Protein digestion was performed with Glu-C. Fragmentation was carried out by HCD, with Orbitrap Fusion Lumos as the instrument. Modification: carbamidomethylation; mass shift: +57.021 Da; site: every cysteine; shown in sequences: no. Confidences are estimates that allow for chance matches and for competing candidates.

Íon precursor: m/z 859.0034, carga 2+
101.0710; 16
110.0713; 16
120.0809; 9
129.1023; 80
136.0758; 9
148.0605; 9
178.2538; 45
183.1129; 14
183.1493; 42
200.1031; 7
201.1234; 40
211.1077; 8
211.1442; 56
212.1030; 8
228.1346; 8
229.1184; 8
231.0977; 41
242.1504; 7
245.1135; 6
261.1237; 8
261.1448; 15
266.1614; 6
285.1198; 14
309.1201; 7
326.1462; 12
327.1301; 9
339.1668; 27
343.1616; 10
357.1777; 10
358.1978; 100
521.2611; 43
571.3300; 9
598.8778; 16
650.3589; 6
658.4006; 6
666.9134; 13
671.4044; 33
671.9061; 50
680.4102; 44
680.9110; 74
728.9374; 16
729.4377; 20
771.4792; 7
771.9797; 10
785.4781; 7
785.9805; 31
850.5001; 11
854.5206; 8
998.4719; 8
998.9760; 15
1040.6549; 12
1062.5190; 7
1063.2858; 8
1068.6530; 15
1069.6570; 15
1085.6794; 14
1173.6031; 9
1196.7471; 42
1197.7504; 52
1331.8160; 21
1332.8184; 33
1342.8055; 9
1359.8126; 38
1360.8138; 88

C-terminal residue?
It is glutamate (E).

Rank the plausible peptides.
AQSKRGILTLKYPIE, very high

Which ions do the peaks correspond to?
y3 (358.20), b11 13C (1197.75), b12-H2O(2+) 13C (671.91), b12(2+) (680.41), y4 (521.26), b11 (1196.75), b12 (1359.81), a12 13C (1332.82), b12-H2O(2+) (671.40), a12 (1331.82), b13(2+) 13C (729.44), b11(2+) (598.88), b13(2+) (728.94), immonium Q (101.07), b10 13C (1069.66), b10 (1068.65), y2 (261.14), a10 (1040.65), immonium Y (136.08), y1 (148.06), b5 (571.33), b8 (854.52), b14(2+) (785.48), b2 (200.10)

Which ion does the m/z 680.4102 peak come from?
m/z 680.4102 is due to b12(2+), that is, the first 12 residues (AQSKRGILTLKY), charge 2+.

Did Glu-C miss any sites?
No missed cleavages.

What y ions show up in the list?
y1, y2, y3 and y4.

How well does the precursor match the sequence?
Error in ppm: -0.7 (calculated m/z 859.0040).